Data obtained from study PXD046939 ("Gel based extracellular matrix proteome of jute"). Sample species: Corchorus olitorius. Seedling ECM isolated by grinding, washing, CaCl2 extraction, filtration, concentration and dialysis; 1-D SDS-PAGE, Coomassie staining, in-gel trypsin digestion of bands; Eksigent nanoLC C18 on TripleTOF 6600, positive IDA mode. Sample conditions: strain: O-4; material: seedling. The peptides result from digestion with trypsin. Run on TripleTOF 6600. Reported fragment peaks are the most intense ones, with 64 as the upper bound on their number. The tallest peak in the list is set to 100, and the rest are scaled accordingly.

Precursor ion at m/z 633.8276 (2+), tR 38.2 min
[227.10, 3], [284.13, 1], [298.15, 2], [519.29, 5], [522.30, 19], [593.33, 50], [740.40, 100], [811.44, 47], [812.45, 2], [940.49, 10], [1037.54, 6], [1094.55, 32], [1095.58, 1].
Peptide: ATGPEAFAFLSR 99%
Chemical formula: C58H87N15O17 | Matched intensity: 97% | Species: Corchorus olitorius | Stretches of unproven order: A1-T2, F9-R12
Fragment matches:
internal PE	227.10
y4	522.30
y5	593.33
y6	740.40
y7	811.44
y7 isotope	812.45
y8	940.49
y9	1037.54
y10	1094.55